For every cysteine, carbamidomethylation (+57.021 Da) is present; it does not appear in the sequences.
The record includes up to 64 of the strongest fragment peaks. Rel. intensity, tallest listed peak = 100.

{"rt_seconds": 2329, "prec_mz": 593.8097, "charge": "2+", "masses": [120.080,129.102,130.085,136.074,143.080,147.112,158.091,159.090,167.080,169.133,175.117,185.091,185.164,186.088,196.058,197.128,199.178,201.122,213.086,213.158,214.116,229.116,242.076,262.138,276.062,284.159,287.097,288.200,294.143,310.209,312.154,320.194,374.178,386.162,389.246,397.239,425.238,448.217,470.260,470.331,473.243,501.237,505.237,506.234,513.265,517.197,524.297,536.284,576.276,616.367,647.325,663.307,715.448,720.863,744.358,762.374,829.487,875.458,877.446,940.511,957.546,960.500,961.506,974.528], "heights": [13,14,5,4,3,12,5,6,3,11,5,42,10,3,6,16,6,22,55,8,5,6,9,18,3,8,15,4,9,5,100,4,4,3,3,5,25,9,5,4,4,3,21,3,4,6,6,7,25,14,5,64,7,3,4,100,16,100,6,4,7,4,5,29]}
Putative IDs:
* DPVIVSAGWDK - firm
PTMs: none
Chemical formula: C54H83N13O17
Calculated mass: 1185.6030 Da
Precursor error: +1.6 ppm
Bonds covered: 9 of 10
Source protein: Small ribosomal subunit protein RACK1 (rack-1, Q21215)
Observed mass: 1185.605 Da
What each peak is: y1-H2O 129.102, y1-NH3 130.085, y1 147.112, imm. W 159.090, int. PV-CO 169.133, a2 185.091, int. VI-CO 185.164, int. PV 197.128, b2 213.086, int. VI 213.158, y2 262.138, a3 284.159, b3-H2O 294.143, int. PVI 310.209, b3 312.154, b4 425.238, y3 448.217, y4 505.237, y5 576.276, y6 663.307, y7-H2O 744.358, y7 762.374, y8 875.458, y9 974.528

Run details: Sample organism: Caenorhabditis elegans. Conditions of this sample: material: embryos; treatment: heat stress (26 °C); extract: GFP-Trap immunoprecipitation. The peptides come from proteins digested with trypsin. Instrument: Orbitrap Exploris 480, HCD.